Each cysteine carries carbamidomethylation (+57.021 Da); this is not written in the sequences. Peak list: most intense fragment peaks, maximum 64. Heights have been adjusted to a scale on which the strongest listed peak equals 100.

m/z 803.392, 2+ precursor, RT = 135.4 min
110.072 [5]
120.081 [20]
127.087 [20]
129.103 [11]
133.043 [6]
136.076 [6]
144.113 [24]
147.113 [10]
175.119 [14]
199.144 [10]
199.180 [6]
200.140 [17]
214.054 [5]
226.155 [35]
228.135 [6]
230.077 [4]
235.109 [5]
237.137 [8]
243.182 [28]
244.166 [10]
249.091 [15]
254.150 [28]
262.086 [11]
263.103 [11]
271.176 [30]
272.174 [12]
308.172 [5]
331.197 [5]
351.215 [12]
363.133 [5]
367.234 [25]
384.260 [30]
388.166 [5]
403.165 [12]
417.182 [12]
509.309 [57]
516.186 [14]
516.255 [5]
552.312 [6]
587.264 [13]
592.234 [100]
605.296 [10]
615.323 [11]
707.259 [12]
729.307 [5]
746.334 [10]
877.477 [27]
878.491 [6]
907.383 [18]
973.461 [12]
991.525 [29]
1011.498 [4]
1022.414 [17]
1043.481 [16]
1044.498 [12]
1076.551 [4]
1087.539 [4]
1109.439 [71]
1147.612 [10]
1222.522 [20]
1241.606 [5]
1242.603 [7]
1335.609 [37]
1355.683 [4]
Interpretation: (+43.01)-KVLISDSLDPCCR
ID confidence: firm, 98%
Mods: carbamylation on the N-terminus
Formula: C65H112N20O23S2
Calculated monoisotopic mass: 1604.7651 Da
Matched intensity: 45%
Cleavages seen: 8 of 12
Order not shown by the fragments: K1-V2, S7-L8, P10-C12
What each peak is: 175.119: y1; 592.234: y4; 707.259: y5; 907.383: y7; 1022.414: y8; 1109.439: y9; 1222.522: y10; 1335.609: y11; 271.176: b2; 384.260: b3; 254.150: b2-NH3; 367.234: b3-NH3; 144.113: a1; 243.182: a2; 133.043: imm. C(cam)

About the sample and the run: The sample originates from Homo sapiens. Protein cleavage by trypsin. Fragmentation was carried out by HCD.